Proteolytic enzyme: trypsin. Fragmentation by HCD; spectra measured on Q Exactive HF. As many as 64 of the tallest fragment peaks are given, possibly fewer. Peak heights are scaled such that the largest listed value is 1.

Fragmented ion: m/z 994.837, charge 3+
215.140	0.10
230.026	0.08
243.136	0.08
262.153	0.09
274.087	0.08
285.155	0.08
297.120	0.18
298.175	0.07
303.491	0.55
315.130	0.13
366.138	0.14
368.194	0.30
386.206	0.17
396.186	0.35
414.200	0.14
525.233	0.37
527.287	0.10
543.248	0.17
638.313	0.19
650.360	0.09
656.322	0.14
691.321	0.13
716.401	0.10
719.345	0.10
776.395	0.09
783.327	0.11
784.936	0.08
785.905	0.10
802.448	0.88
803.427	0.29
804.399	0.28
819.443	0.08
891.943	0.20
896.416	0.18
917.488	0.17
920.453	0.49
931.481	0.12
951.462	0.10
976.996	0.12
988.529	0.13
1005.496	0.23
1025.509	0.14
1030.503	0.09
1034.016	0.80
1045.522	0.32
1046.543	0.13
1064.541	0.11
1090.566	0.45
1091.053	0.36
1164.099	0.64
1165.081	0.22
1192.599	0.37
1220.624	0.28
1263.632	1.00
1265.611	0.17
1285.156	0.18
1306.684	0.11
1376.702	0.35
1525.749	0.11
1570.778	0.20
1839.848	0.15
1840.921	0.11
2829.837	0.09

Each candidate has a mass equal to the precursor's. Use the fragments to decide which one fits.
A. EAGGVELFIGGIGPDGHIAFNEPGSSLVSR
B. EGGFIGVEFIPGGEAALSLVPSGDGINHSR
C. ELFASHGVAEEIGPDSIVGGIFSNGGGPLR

It is A, EAGGVELFIGGIGPDGHIAFNEPGSSLVSR.

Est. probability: 99%
Annotation: 1263.632 -> y12, 802.448 -> y8, 1034.016 -> y21 2+, 1164.099 -> y23 2+, 920.453 -> y18 2+, 1090.566 -> y22 2+, 1192.599 -> y11, 525.233 -> b6-H2O, 1091.053 -> b22 2+, 1376.702 -> y13, 396.186 -> b5-H2O, 1045.522 -> y10, 1220.624 -> y24 2+, 1005.496 -> y20 2+, 891.943 -> y17 2+, 1570.778 -> y15, 638.313 -> b7-H2O, 297.120 -> b4-H2O, 1285.156 -> y25 2+, 386.206 -> a5, 543.248 -> b6, 656.322 -> b7, 414.200 -> b5, 1025.509 -> y21-NH3 2+, 315.130 -> b4, 976.996 -> y19 2+, 931.481 -> y9, 785.905 -> y15 2+, 215.140 -> int EL-CO, 262.153 -> y2, 1030.503 -> b11, 243.136 -> int EL, 285.155 -> int AGGV